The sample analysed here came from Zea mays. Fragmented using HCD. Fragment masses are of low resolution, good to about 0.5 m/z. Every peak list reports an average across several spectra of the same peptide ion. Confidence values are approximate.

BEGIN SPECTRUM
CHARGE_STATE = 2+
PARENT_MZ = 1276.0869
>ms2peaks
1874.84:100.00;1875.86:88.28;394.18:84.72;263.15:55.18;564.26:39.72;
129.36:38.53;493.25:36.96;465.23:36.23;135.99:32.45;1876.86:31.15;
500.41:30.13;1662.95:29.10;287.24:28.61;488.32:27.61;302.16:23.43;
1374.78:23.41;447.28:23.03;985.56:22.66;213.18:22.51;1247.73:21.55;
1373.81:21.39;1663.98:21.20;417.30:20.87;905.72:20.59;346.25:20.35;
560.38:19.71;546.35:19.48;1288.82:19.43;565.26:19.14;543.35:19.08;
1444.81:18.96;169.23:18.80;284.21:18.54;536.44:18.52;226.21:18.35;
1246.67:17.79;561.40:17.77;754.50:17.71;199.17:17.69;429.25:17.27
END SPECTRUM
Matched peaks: y8 at 985.56; y12 at 1373.81; y13 at 1444.81; y15 at 1662.95; y17 at 1874.84; b2 at 263.15; b3 at 394.18; b4 at 493.25; b5 at 564.26; b5-H2O at 546.35; a4 at 465.23; immonium Y at 135.99; b5 13C at 565.26; y15 13C at 1663.98; y17 13C at 1875.86
Call: M(+15.99)DMVAIPDFAAGAMENYGLVTYR
Reliability: high, 85%
Competing matches: MDM(+15.99)VAIPDFAAGAMENYGLVTYR (very low, 5%)
Positional isomers that this scan does not fully resolve.
Formula: C112H171N27O35S3
Theoretical neutral mass: 2550.1593 Da
Backbone bonds with an ion: 9 of 22